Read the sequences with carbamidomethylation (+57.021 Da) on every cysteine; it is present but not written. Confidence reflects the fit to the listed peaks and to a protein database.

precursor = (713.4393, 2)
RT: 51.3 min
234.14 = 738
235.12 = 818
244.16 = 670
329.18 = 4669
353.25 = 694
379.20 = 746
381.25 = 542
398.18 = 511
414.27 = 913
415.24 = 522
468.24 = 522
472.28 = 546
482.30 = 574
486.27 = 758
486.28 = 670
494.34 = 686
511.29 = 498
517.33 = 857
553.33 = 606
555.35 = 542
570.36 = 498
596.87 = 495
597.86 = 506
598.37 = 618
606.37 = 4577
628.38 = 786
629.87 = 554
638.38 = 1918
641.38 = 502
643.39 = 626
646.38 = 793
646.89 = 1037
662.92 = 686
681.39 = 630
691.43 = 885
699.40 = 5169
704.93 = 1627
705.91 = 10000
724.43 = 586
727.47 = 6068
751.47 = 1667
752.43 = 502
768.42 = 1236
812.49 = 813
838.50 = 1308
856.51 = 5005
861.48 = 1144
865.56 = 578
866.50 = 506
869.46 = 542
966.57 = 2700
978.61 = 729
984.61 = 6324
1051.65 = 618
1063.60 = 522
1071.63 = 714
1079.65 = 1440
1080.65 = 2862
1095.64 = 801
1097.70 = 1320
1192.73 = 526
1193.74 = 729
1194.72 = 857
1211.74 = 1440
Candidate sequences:
1) TLNIKEPIGIISK, very high
Mods: none; Molecular formula: C65H116N16O19; Mass error: +2.7 ppm; Bonds covered: 10 of 12; Observed mass: 1424.864 Da; Order not shown by the fragments: P7-I8, S12-K13
Matched peaks: 234.14 y2; 517.33 y5; 727.47 y7; 856.51 y8; 984.61 y9; 1097.70 y10; 1211.74 y11; 606.37 y11^2+; 662.92 y12^2+; 329.18 b3; 570.36 b5; 699.40 b6; 966.57 b9; 1079.65 b10; 1192.73 b11; 596.87 b11^2+; 838.50 y8-18; 1080.65 y10-17; 1193.74 y11-18; 1194.72 y11-17; 597.86 y11-17^2+; 553.33 b5-17; 681.39 b6-18; 1051.65 a10; 704.93 p-17^2+; 381.25 int PIGI

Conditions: The biological source of the sample is Adineta vaga. The sample: material: whole animal soluble protein extract. Cleavage enzyme: trypsin. Note that the instrument was timsTOF Pro.